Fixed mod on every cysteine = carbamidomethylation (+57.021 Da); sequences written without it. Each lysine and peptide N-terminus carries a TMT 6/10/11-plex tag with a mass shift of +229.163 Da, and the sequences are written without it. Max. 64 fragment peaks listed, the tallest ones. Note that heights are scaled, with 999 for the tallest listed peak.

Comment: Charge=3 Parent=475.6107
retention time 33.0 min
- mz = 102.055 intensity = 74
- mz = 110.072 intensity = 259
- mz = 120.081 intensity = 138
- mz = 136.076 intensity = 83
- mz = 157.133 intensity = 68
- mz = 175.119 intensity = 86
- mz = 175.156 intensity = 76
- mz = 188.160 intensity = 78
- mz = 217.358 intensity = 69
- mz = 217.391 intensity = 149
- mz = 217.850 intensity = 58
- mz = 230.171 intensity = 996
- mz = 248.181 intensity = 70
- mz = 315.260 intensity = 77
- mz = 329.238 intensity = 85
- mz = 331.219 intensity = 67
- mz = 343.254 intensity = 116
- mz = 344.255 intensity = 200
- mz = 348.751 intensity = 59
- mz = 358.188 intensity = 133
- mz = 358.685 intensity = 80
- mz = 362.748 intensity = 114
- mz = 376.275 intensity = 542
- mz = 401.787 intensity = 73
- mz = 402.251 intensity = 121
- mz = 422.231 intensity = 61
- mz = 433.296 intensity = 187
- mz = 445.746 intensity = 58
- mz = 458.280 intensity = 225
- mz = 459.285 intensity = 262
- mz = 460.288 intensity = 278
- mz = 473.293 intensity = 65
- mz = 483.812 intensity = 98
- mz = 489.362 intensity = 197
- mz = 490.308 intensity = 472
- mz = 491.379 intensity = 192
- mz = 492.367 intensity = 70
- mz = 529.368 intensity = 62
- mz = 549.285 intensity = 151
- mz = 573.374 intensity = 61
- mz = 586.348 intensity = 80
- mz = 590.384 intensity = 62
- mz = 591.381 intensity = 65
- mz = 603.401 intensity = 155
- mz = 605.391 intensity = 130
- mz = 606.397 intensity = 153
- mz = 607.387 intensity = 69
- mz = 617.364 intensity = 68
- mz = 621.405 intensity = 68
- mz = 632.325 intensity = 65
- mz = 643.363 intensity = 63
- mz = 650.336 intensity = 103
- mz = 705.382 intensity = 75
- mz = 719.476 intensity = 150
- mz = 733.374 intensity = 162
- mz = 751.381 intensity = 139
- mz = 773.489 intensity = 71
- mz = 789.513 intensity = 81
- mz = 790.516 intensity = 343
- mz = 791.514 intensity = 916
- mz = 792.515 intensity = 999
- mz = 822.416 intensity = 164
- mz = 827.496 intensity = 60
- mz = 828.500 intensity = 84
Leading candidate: GFDTTAINK [firm]
Modifications: only the fixed ones; Molecular formula: C58[13C]8H107N13[15N]2O19; Precursor mass error: +1.8 ppm; Share of listed intensity explained: 25%; Backbone bonds with an ion: 5 of 8; Protein match: Rho guanine nucleotide exchange factor 7 (Arhgef7, O55043); Protein positions: 83-91; Protein's organism: Rattus norvegicus; Residues whose order the peaks leave open: G1-D3, I7-N8
Assignments:
y1+: 376.275
y3+: 603.401
b3+: 549.285
b4+: 650.336
b5+: 751.381
b6+: 822.416
y2-NH3+: 473.293
b4-H2O+: 632.325
b5-H2O+: 733.374
F immonium: 120.081
tag ion: 230.171

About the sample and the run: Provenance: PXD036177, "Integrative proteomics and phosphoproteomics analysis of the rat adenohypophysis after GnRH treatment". Sample from Rattus norvegicus. Proteins were digested with trypsin. Instrument: Q Exactive HF (fragmentation by HCD).